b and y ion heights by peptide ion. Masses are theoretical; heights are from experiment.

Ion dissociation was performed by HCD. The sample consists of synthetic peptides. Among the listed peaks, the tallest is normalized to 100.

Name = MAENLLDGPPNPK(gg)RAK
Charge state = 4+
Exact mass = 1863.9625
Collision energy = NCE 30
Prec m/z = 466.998
m/e & I(rel) & annotation \\
147.113 & 7 & y1 \\
203.085 & 6 & b2 \\
332.127 & 7 & b3 \\
341.202 & 3 & y8 3+ \\
357.224 & 3 & y5 2+ \\
374.251 & 3 & y3 \\
414.246 & 2 & y6 2+ \\
446.170 & 21 & b4 \\
462.772 & 21 & y7 2+ \\
511.299 & 40 & y8 2+ \\
539.809 & 67 & y9 2+ \\
559.254 & 37 & b5 \\
597.323 & 100 & y10 2+ \\
653.865 & 10 & y11 2+ \\
710.407 & 2 & y12 2+ \\
713.442 & 19 & y5 \\
827.485 & 6 & y6 \\
924.537 & 22 & y7 \\

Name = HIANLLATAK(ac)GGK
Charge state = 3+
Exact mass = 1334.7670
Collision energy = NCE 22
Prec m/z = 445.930
m/e & I(rel) & annotation \\
147.113 & 1 & y1 \\
251.150 & 3 & b2 \\
261.156 & 7 & y3 \\
275.161 & 6 & b5 2+ \\
302.177 & 9 & y6 2+ \\
331.703 & 18 & b6 2+ \\
337.695 & 7 & y7 2+ \\
367.221 & 6 & b7 2+ \\
394.237 & 2 & y8 2+ \\
417.745 & 3 & b8 2+ \\
431.261 & 9 & y4 \\
436.230 & 22 & b4 \\
502.298 & 16 & y5 \\
549.314 & 100 & b5 \\
603.346 & 37 & y6 \\
662.398 & 16 & b6 \\
674.383 & 80 & y7 \\
733.436 & 7 & b7 \\
787.467 & 4 & y8 \\

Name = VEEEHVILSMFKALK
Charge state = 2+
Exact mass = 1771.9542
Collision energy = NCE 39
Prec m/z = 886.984
m/e & I(rel) & annotation \\
147.113 & 36 & y1 \\
229.118 & 46 & b2 \\
260.197 & 31 & y2 \\
331.234 & 35 & y3 \\
358.161 & 19 & b3 \\
459.329 & 7 & y4 \\
606.397 & 5 & y5 \\
624.262 & 100 & b5 \\
723.331 & 76 & b6 \\
824.470 & 12 & y7 \\
836.415 & 37 & b7 \\
937.554 & 16 & y8 \\
949.499 & 14 & b8 \\
1036.531 & 12 & b9 \\
1050.638 & 16 & y9 \\

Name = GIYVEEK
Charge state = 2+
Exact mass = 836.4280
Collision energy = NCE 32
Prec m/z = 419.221
m/e & I(rel) & annotation \\
147.113 & 27 & y1 \\
171.113 & 30 & b2 \\
276.155 & 62 & y2 \\
334.176 & 8 & b3 \\
405.198 & 53 & y3 \\
504.266 & 56 & y4 \\
667.330 & 100 & y5 \\

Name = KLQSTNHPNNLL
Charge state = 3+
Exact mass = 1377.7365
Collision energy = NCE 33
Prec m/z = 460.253
m/e & I(rel) & annotation \\
132.102 & 54 & y1 \\
242.186 & 9 & b2 \\
245.186 & 4 & y2 \\
370.245 & 7 & b3 \\
405.217 & 9 & b7 2+ \\
457.277 & 2 & b4 \\
510.765 & 42 & b9 2+ \\
558.325 & 1 & b5 \\
567.786 & 100 & b10 2+ \\
624.328 & 6 & b11 2+ \\
672.367 & 4 & b6 \\
809.426 & 26 & b7 \\

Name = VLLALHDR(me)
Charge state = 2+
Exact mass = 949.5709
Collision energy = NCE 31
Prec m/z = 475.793
m/e & I(rel) & annotation \\
189.135 & 23 & y1 \\
213.160 & 61 & b2 \\
277.656 & 14 & y4 2+ \\
304.162 & 7 & y2 \\
313.174 & 21 & y5 2+ \\
326.244 & 13 & b3 \\
369.716 & 43 & y6 2+ \\
397.281 & 7 & b4 \\
426.259 & 21 & y7 2+ \\
441.220 & 36 & y3 \\
554.305 & 43 & y4 \\
625.342 & 80 & y5 \\
738.426 & 100 & y6 \\
851.510 & 10 & y7 \\

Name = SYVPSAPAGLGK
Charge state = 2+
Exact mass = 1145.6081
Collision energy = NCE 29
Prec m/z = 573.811
m/e & I(rel) & annotation \\
204.134 & 2 & y2 \\
251.103 & 74 & b2 \\
350.171 & 12 & b3 \\
374.240 & 2 & y4 \\
399.229 & 75 & y9 2+ \\
448.764 & 10 & y10 2+ \\
542.330 & 16 & y6 \\
613.367 & 7 & y7 \\
700.399 & 11 & y8 \\
797.452 & 100 & y9 \\
896.520 & 5 & y10 \\